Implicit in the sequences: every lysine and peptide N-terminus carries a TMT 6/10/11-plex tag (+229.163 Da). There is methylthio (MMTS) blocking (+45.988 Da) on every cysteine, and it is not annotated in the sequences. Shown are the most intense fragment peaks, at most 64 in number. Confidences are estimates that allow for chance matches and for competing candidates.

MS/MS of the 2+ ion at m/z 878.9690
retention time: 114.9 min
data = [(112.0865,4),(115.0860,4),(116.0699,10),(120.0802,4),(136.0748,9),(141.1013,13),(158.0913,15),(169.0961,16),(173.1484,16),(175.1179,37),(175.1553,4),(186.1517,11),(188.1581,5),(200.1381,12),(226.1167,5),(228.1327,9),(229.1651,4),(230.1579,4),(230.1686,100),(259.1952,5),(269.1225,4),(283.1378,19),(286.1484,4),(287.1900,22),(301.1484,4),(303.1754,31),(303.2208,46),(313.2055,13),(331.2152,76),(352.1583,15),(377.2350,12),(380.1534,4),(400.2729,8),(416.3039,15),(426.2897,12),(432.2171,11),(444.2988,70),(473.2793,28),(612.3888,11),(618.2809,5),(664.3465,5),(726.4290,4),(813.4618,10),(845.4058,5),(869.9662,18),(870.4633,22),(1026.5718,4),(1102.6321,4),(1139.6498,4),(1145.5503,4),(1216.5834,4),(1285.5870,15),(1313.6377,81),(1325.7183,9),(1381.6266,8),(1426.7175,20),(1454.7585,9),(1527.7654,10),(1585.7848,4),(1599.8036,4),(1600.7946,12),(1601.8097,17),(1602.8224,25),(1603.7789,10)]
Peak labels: 175.1179 (y(1)) | 303.1754 (y(2)) | 432.2171 (y(3)) | 618.2809 (y(5)) | 845.4058 (y(7)) | 1145.5503 (y(10)) | 1216.5834 (y(11)) | 1313.6377 (y(12)) | 1426.7175 (y(13)) | 331.2152 (b(1)) | 444.2988 (b(2)) | 612.3888 (b(4)) | 726.4290 (b(5)) | 813.4618 (b(6)) | 1026.5718 (b(8)) | 1139.6498 (b(9)) | 1325.7183 (b(11)) | 1454.7585 (b(12)) | 158.0913 (y(1)-NH3) | 286.1484 (y(2)-NH3) | 426.2897 (b(2)-H2O) | 303.2208 (a(1)) | 416.3039 (a(2)) | 869.9662 (prec-H2O++) | 141.1013 (internal PA-CO) | 169.0961 (internal PA) | 200.1381 (internal NL-CO) | 228.1327 (internal NL) | 283.1378 (internal PAN) | 301.1484 (internal NSV) | 112.0865 (immonium R-NH3) | 230.1686 (cleaved tag) | 870.4633 (prec-H2O++ isotope)
Suggested sequence: TLPANSVNLGEEQR
Confidence: firm
PTMs: only the fixed ones | Precursor error: -4.8 ppm | Cleavages seen: 12 of 13 | Source protein: Ankyrin repeat domain-containing protein 1 (Ankrd1, Q8R560) | Residues: 47-60 | Taxon: Rattus norvegicus | Observed mass: 1755.923 Da | Order not fixed by the main ion series: G10-E11
Probably mixed in: FASEASGYQDNIAR (2+), giving 473.2793 (y(4)) | 664.3465 (b(4)) | 1285.5870 (b(10)) | 1381.6266 (y(13))

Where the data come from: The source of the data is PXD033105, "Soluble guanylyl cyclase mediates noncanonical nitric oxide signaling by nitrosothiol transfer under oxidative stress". Organisms in this study: Mus musculus and Rattus norvegicus. Proteins were digested with trypsin. Measurements were performed with Q Exactive HF as the instrument.